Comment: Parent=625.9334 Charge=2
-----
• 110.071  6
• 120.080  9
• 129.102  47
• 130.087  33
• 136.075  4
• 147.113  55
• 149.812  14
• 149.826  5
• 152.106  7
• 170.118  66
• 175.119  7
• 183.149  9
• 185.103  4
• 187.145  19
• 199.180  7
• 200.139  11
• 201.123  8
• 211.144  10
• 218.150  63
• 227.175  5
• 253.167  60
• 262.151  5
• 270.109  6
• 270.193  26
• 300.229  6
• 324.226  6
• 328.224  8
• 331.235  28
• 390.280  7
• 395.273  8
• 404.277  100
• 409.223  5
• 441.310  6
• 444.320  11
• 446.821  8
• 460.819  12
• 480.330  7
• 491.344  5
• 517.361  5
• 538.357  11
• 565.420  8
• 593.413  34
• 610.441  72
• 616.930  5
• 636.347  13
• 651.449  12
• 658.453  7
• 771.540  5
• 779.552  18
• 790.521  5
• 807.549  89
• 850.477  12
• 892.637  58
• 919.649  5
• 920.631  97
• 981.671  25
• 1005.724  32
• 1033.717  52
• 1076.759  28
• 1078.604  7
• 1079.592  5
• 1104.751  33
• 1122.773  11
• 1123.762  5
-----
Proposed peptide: LRPILK[hydroxyisobutyryl]ILAK (probable)
Modified residues: hydroxyisobutyrylation on K6
Precursor mass error: +2.9 ppm
Backbone bonds with an ion: 7 of 9
Neutral mass: 1249.852 Da
Order not shown by the fragments: L1-R2, P3-I4
Peak assignments:
y1-H2O 129.102
y1-NH3 130.087
y1 147.113
internal PI-CO 183.149
internal IL-CO 199.180
y2-H2O 200.139
y2-NH3 201.123
internal PI 211.144
y2 218.150
internal IL 227.175
b2-NH3 253.167
b2 270.193
internal LK[hydroxyisobutyryl]-CO 300.229
internal LK[hydroxyisobutyryl] 328.224
y3 331.235
b6-H2O²⁺ 395.273
b6²⁺ 404.277
internal ILK[hydroxyisobutyryl] 441.310
y4 444.320
b7²⁺ 460.819
b4 480.330
y8²⁺ 491.344
b8²⁺ 517.361
internal PILK[hydroxyisobutyryl] 538.357
a5 565.420
b5 593.413
parent-H2O²⁺ 616.930
internal PILK[hydroxyisobutyryl]I 651.449
y5 658.453
y6 771.540
a6 779.552
b6-NH3 790.521
b6 807.549
a7 892.637
b7 920.631
y8 981.671
a8 1005.724
b8 1033.717
a9 1076.759
b9 1104.751

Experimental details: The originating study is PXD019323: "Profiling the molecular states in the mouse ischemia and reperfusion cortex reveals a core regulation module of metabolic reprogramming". The sample analysed here came from Mus musculus. The study examines how lactate accumulating during the ischemia stage of ischemic stroke affects brain injury through protein lysine lactylation. Label-free proteome and lactylproteome profiling compared mouse ischemic cortex from sham mice, mice after 6 h ischemia, and mice after 1.5 h ischemia plus 24 h reperfusion, with three replicates per group. The sample was digested using trypsin. Instrument: Q Exactive Plus; fragmentation: HCD.